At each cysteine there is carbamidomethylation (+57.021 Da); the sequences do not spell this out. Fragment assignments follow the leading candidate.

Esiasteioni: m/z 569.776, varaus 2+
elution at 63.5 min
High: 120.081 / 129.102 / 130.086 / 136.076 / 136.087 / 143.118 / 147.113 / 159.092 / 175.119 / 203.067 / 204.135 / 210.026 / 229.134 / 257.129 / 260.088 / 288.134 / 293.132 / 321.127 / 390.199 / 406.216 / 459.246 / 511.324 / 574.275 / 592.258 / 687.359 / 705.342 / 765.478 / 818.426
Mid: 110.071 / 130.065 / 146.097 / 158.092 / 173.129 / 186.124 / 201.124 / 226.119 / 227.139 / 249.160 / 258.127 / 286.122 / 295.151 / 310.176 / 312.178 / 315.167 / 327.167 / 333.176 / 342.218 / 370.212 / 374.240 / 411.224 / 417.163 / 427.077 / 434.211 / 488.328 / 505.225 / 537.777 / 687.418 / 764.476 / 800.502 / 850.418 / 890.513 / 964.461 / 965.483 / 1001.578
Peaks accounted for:
| m/z | ion |
|---|---|
| 120.081 | imm. F |
| 129.102 | y1-H2O |
| 130.086 | y1-NH3 |
| 147.113 | y1 |
| 186.124 | y2-H2O |
| 204.135 | y2 |
| 260.088 | int SDG |
| 293.132 | a2 |
| 315.167 | y3-H2O |
| 321.127 | b2 |
| 333.176 | y3 |
| 390.199 | y4 |
| 406.216 | a3 |
| 434.211 | b3 |
| 505.225 | y5 |
| 592.258 | y6 |
| 705.342 | y7 |
| 818.426 | y8 |
Top hit: [Acetyl]-MFILSDGEGK
ID confidence: confident
PTMs: acetylation on the N-terminus; Elemental formula: C50H79N11O17S; Calculated mass: 1137.5376 Da; Matched intensity: 42%; Cleavages seen: 8 of 9; Species: Homo sapiens; Precursor neutral mass: 1137.537 Da; Order not fixed by the main ion series: M1-F2

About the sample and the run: Species: Homo sapiens. The enzyme used for digestion was trypsin. How were the ions fragmented? By HCD.